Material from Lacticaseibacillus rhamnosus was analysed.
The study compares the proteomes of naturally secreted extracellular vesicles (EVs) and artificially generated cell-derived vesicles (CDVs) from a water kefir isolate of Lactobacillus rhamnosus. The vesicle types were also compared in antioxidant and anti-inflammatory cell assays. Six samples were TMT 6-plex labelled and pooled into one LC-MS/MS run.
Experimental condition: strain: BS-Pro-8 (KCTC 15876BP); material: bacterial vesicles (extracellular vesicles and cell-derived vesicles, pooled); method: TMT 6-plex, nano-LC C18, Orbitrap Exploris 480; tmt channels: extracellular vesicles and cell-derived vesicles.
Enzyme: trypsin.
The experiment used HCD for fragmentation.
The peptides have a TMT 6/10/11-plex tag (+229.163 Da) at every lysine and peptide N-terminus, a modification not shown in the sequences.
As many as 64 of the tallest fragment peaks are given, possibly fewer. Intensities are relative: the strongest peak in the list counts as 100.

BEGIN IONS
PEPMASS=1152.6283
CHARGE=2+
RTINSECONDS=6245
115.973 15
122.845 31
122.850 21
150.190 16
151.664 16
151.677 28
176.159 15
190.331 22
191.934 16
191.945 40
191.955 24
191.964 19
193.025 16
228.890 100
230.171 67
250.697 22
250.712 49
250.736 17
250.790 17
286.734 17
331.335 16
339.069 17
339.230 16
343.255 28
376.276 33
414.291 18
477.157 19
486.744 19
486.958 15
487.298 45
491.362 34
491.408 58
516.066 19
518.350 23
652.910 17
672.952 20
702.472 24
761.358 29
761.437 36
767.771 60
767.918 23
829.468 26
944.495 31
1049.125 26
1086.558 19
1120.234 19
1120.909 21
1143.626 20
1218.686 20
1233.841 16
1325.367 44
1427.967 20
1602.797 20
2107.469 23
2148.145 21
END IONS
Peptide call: LATAQDDAATAQTDLAAAK - highly likely, 90%
Theoretical neutral mass: 2303.2374 Da
Error: +2.0 ppm
Bonds covered: 8 of 18
Fragment ions: 376.276 (y1); 518.350 (y3); 702.472 (y5); 1218.686 (y10); 343.255 (b1); 414.291 (b2); 829.468 (b6); 944.495 (b7); 1086.558 (b9); 1602.797 (b14); 1143.626 (prec-H2O²⁺); 230.171 (whole tag)